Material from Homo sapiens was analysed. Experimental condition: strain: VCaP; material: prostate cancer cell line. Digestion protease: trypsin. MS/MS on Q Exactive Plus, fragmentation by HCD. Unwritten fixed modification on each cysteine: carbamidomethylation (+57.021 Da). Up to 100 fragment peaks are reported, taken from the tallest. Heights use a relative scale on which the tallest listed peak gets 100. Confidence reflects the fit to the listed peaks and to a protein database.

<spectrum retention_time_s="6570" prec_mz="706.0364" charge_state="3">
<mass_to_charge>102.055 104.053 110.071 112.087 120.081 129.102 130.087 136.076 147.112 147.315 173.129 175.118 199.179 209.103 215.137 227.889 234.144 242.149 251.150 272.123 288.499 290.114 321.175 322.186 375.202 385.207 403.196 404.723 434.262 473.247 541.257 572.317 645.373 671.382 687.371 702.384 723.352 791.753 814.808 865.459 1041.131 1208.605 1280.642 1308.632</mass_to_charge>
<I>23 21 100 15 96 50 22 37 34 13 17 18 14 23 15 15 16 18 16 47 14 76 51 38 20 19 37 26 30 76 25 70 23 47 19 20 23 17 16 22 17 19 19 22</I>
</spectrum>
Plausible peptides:
1. (fo)-FNLLAHLADDLGHVVPNSR (0.90)
Modifications: formylation on the N-terminus
Formula: C94H146N28O28
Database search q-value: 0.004
Labelled peaks:
110.071  imm(H)
120.081  imm(F)
290.114  b2+
473.247  y4+
572.317  y5+
671.382  y6+
322.186  int. LAH
403.196  b3+
404.723  y7++
209.103  int. AH
723.352  b13++
865.459  y8+
375.202  a3+
1208.605  y11+
175.118  y1+
251.150  int. HL
112.087  imm(R-NH3)